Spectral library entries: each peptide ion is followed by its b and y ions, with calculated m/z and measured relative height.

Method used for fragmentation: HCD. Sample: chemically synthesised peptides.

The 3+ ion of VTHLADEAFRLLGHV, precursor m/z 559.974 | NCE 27
670.8697 10000 "y12++"
614.3276 8999 "y11++"
521.2957 8332 "y9++"
739.3992 6664 "y13++"
338.1823 4333 "b3+"
712.3882 3000 "b13++"
451.2664 2333 "b4+"
201.1234 1666 "b2+"
578.8091 1666 "y10++"
312.1666 1333 "y3+"
456.7743 1333 "y8++"
780.9177 1333 "b14++"
789.9230 1333 "y14++"
522.3035 1000 "b5+"
637.3304 1000 "b6+"
118.0863 667 "y1+"
255.1452 667 "y2+"
570.7935 667 "b10++"
627.3355 667 "b11++"
683.8775 667 "b12++"

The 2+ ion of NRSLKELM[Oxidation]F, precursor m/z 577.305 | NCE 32
728.4050 10000 "b6+"
841.4890 8501 "b7+"
313.1216 7500 "y2+"
599.3624 6499 "b5+"
421.2481 4500 "b7++"
471.2674 4500 "b4+"
494.7658 3501 "b8++"
364.7061 2500 "b6++"
166.0863 2000 "y1+"
426.2057 1500 "y3+"
271.1513 1000 "b2+"
683.3433 1000 "y5+"
358.1833 500 "b3+"

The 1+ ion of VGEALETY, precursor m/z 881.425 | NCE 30
357.1768 10000 "b4+"
286.1397 6802 "b3+"
283.1288 5498 "y2+"
470.2609 4299 "b5+"
182.0812 2900 "y1+"
157.0972 2400 "b2+"
599.3035 2400 "b6+"
700.3512 1801 "b7+"

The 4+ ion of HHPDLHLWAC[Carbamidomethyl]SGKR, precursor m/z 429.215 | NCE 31
275.1251 10000 "b2+"
678.3351 7900 "y6+"
447.2674 5498 "y4+"
607.2980 5400 "y5+"
864.4145 3799 "y7+"
175.1190 3501 "y1+"
372.1907 3101 "y9+++"
600.2889 3101 "b5+"
369.1775 2900 "b6++"
432.7109 2800 "y7++"
487.2048 2800 "b4+"
360.2354 2500 "y3+"
489.2529 2300 "y8++"
480.5786 2000 "y12+++"
409.8853 1700 "y10+++"
425.7196 1400 "b7++"
300.6481 1300 "b5++"
557.7823 1300 "y9++"
304.1527 1100 "y5++"
339.6712 1100 "y6++"
554.2778 1100 "b9++"
720.3643 1100 "y12++"
224.1373 900 "y4++"
526.2649 900 "y13+++"
614.3244 800 "y10++"
977.4985 800 "y8+"
671.8379 700 "y11++"
303.2139 600 "y2+"
346.1752 600 "b8+++"
518.7592 600 "b8++"
737.3478 600 "b6+"
138.0662 500 "b2++"
244.1060 500 "b4++"
369.8543 200 "b9+++"
850.4318 200 "b7+"